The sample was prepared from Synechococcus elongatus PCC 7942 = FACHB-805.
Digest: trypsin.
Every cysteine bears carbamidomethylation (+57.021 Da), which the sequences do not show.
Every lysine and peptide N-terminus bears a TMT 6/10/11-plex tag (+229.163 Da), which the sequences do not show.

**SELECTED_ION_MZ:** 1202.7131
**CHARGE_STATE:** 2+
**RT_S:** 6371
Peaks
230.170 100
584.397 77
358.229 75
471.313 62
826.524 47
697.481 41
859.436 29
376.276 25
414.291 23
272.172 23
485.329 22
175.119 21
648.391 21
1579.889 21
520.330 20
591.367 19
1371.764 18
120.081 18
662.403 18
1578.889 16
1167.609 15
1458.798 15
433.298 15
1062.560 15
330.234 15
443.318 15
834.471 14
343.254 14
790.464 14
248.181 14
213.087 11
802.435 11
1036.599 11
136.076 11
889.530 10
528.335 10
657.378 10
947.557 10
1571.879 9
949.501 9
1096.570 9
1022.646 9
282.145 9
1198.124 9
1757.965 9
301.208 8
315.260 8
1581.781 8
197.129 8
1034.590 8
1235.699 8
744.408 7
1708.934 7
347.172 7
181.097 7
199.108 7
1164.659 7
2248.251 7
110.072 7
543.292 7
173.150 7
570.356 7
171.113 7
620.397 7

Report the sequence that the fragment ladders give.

The neutral mass calculated from the precursor m/z 1202.7131 and charge 2+ is 2403.412 Da.

From a start of water plus a proton (19.018), the y ions read from the C-terminal end:
y1 376.276: +357.258 = K(+229.16)
y2 433.298: +57.022 = G
y3 520.330: +87.032 = S
y4 591.367: +71.037 = A
y5 662.403: +71.036 = A
y6 790.464: +128.061 = Q
y7 889.530: +99.066 = V
y8 1036.599: +147.069 = F
y9 1164.659: +128.060 = Q
y10 1235.699: +71.040 = A
y ion 1578.889: +343.190 = a gap of unknown composition
What is left from the last y ion to MH+: 825.53 = a gap of unknown composition

b series from the N-terminal end, starting value H+ (1.007):
b1 358.229: +357.222 = Q with the terminal +229.16
b2 471.313: +113.084 = L/I
b3 584.397: +113.084 = L/I
b4 697.481: +113.084 = L/I
b5 826.524: +129.043 = E
b7 1022.646: +196.122 = a gap (could be P + V, in either order)

Joining the ladders at b 1022.646 and y 1235.699: 147.08 = F

The steps fix QLLLE{196.122}FAQFVQAASGK, where a mass stands for residues that they leave open. Leu and Ile weigh the same, so both are written L.

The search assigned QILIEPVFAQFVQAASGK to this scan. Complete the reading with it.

Gap 196.122 -> PV (196.121)
The whole peptide comes to 2403.393 Da, against 2403.412 measured.

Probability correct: 99%
What each peak is: 376.276 is y1 | 433.298 is y2 | 520.330 is y3 | 591.367 is y4 | 662.403 is y5 | 790.464 is y6 | 889.530 is y7 | 1036.599 is y8 | 1164.659 is y9 | 1235.699 is y10 | 1578.889 is y13 | 358.229 is b1 | 471.313 is b2 | 584.397 is b3 | 697.481 is b4 | 826.524 is b5 | 1022.646 is b7 | 330.234 is a1 | 443.318 is a2 | 197.129 is PV internal | 347.172 is FAQ internal | 543.292 is PVFAQ internal | 120.081 is imm F | 230.170 is cleaved tag | 1579.889 is y13+i
Likely interfering peptide: LAAYWLSPLVPGISQEIYR (2+), giving 175.119 is y1 | 414.291 is b2 | 485.329 is b3 | 648.391 is b4 | 834.471 is b5 | 947.557 is b6 | 1034.590 is b7 | 1062.560 is y9 | 1371.764 is y12 | 1458.798 is y13 | 1571.879 is y14 | 1757.965 is y15